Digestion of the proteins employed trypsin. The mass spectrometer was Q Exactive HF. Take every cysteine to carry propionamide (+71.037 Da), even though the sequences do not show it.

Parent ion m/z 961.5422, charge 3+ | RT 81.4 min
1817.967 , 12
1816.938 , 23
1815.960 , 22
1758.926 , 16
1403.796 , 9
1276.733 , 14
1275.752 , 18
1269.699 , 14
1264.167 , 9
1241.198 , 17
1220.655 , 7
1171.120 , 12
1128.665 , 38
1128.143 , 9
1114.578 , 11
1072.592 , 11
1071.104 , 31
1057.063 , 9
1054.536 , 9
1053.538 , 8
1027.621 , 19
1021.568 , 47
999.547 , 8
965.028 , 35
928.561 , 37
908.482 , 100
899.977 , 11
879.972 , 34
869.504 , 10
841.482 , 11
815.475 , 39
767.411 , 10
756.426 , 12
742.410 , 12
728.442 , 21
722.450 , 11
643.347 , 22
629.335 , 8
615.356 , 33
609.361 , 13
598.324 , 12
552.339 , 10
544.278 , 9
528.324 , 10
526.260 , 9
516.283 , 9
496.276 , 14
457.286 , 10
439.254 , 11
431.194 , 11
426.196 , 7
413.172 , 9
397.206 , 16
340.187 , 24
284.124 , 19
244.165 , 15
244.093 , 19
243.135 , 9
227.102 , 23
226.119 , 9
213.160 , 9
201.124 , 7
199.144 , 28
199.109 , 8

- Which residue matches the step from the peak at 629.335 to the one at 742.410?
  Taking the difference yields 113.075, in agreement with leucine or isoleucine (L/I), residue mass 113.084.

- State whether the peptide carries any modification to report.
  The answer is no.

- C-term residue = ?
  K (lysine).

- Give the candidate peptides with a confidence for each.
  VVFGPELVLLGPEEQFTVLSLSAGRPK
Confidence in the match: almost certain, 99%

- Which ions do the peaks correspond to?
  244.165: y2, 457.286: y4, 528.324: y5, 615.356: y6, 728.442: y7, 815.475: y8, 928.561: y9, 1027.621: y10, 1128.665: y11, 1275.752: y12, 1403.796: y13, 1758.926: y16, 879.972: y16^2+, 1815.960: y17, 908.482: y17^2+, 965.028: y18^2+, 1021.568: y19^2+, 1071.104: y20^2+, 199.144: b2, 629.335: b6, 742.410: b7, 841.482: b8, 598.324: y6-NH3, 899.977: y17-NH3^2+, 199.109: int PE-CO, 201.124: int TV, 213.160: int LV, 227.102: int PE, 243.135: int EL, 284.124: int GPE, 340.187: int PEL, 397.206: int GPEL, 431.194: int FGPE, 439.254: int PELV, 552.339: int PELVL

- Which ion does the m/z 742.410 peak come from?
  Ion: b7. m/z: 742.410. Corresponds to the first 7 residues (VVFGPEL), charge 1+.

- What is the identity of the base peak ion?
  m/z 908.482 = y17^2+; the last 17 residues (GPEEQFTVLSLSAGRPK), charge 2+.